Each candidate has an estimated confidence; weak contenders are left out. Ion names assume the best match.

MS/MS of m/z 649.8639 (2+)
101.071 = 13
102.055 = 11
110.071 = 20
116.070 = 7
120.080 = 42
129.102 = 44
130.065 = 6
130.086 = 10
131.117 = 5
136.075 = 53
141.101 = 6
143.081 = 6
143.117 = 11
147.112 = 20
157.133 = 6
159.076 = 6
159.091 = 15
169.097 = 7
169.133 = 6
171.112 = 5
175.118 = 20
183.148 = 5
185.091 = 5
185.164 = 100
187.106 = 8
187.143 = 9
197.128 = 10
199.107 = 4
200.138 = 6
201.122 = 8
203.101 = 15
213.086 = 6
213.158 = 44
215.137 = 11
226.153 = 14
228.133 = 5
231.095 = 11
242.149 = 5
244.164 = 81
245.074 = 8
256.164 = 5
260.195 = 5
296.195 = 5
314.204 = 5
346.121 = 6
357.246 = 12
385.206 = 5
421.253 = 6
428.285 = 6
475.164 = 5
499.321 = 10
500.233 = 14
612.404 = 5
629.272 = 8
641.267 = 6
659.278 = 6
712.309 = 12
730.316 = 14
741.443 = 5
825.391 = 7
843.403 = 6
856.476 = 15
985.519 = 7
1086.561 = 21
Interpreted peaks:
  102.055 immonium E
  129.102 y1-18
  130.086 y1-17
  147.112 y1
  185.164 a2
  213.158 b2
  226.153 y2-18
  244.164 y2
  256.164 internal-IAA
  296.195 b3-18
  314.204 b3
  346.121 internal-TED
  357.246 y3
  385.206 internal-EIAA
  428.285 y4
  475.164 internal-TEDE
  499.321 y5
  612.404 y6
  741.443 y7
  856.476 y8
  985.519 y9
  1086.561 y10
Candidate peptides:
1. VLTEDEIAAIPK (99%)
Modified residues: none; Molecular formula: C58H99N13O20; Calculated mass: 1297.7129 Da; Bonds covered: 10 of 11; From protein: Gamma carbonic anhydrase family protein (PHATRDRAFT_35304, B7FY50); Position in protein: 139-150; Species: Phaeodactylum tricornutum; Stretches of unproven order: V1-L2

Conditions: The material is from Phaeodactylum tricornutum. Recorded for this sample: material: cells. Digestion: trypsin. Instrument = Q Exactive Plus.